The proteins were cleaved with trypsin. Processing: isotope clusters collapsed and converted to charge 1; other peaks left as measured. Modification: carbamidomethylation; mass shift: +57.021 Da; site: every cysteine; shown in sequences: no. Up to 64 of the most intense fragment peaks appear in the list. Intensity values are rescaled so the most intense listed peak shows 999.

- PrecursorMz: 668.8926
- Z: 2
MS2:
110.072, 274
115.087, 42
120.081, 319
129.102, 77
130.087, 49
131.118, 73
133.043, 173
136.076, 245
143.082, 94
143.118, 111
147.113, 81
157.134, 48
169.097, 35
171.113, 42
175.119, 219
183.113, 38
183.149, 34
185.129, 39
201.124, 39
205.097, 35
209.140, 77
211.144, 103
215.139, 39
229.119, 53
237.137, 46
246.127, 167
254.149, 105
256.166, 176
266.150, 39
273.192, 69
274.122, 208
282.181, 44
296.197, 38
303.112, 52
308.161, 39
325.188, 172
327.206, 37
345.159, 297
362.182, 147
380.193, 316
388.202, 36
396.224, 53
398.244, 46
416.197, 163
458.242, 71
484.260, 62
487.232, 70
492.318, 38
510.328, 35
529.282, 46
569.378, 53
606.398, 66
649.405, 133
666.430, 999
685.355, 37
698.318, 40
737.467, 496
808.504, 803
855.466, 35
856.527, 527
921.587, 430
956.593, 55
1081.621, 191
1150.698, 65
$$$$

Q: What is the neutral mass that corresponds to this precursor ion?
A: The calculation (m/z − 1.00728) × 2 returns 1335.771 Da.

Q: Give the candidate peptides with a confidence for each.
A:
#1 AALCLAAPPALLR - 99%

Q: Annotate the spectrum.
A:
m/z 115.087: a(2)
m/z 133.043: immonium C(cam)
m/z 143.082: b(2)
m/z 157.134: int(AL-CO)
m/z 169.097: int(AP)
m/z 175.119: y(1)
m/z 185.129: int(AL)
m/z 246.127: int(LC-CO)
m/z 256.166: b(3)
m/z 266.150: int(APP)
m/z 274.122: int(LC)
m/z 282.181: int(PAL)
m/z 345.159: int(ALC)
m/z 388.202: a(4)
m/z 416.197: b(4)
m/z 458.242: int(ALCL)
m/z 492.318: int(PPALL)
m/z 529.282: b(5)
m/z 569.378: y(5)
m/z 649.405: y(6)-NH3
m/z 666.430: y(6)
m/z 737.467: y(7)
m/z 808.504: y(8)
m/z 921.587: y(9)
m/z 1081.621: y(10)

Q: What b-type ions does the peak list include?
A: b2, b3, b4 and b5.

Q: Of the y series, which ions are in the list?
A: y1, y5, y6, y7, y8, y9 and y10.

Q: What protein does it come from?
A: PAX3- and PAX7-binding protein 1 (LOC118262638, A0A9R0DUF7, Spodoptera frugiperda), residues 720 to 732; number of other genes with the same peptide: 1.